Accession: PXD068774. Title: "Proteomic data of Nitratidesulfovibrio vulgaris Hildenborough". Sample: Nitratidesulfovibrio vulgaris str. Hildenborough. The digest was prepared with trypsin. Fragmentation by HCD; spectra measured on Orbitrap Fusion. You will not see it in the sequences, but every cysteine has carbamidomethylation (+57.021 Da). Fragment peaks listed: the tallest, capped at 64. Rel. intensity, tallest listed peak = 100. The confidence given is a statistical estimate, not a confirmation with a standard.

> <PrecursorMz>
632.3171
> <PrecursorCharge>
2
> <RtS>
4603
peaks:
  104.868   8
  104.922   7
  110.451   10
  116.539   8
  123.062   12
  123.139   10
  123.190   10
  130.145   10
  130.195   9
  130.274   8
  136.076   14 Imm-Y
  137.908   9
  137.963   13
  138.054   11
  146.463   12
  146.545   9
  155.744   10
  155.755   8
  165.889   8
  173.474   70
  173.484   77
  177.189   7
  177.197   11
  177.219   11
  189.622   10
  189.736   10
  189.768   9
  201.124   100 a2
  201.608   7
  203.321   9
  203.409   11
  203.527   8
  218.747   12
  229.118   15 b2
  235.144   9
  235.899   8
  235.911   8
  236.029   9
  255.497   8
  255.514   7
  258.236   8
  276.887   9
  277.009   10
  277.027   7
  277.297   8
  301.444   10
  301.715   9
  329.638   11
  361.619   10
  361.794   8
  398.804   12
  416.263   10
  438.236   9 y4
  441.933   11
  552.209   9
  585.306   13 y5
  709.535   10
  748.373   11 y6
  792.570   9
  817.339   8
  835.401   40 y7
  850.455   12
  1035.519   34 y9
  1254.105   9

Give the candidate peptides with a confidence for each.
- DISLSYFYGAK, 0.99